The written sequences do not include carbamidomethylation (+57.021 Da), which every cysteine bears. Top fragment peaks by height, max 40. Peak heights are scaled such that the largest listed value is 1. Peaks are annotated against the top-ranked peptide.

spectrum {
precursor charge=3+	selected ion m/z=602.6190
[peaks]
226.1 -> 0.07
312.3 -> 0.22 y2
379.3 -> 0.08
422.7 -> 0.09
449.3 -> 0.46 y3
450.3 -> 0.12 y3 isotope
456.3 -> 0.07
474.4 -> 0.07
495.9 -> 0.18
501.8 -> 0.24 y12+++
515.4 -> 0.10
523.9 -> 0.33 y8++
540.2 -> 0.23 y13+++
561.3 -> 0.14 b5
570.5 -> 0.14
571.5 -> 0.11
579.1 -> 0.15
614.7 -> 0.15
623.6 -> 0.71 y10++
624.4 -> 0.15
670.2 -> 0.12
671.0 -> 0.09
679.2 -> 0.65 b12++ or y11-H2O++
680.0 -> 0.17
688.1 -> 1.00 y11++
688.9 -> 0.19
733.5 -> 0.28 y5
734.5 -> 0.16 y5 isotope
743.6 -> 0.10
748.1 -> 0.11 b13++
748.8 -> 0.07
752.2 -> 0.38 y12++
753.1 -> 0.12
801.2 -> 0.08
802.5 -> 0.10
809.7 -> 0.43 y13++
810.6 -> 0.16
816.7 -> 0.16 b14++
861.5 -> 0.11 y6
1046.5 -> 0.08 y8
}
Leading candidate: STDKEAQGQQFHHHR, probability 99%
Chemical formula: C75H112N28O25; Monoisotopic mass: 1804.8353 Da; Protein match: Protein FAM83G (FAM83G, A6ND36); Taxon: Homo sapiens; Observed mass: 1804.835 Da; Residues the ladder does not order: S1-T2, A6-Q7, G8-Q9, F11-H12

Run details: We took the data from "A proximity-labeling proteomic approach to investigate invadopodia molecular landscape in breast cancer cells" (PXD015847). Taxon: Homo sapiens. Sample conditions: strain: MDA-MB-231; material: cells; extract: avidin pulldown of biotinylated proteins. Digestion of the proteins employed trypsin. Data acquired on LTQ Orbitrap Velos. Low-resolution MS/MS; allow 0.5 m/z on fragment masses.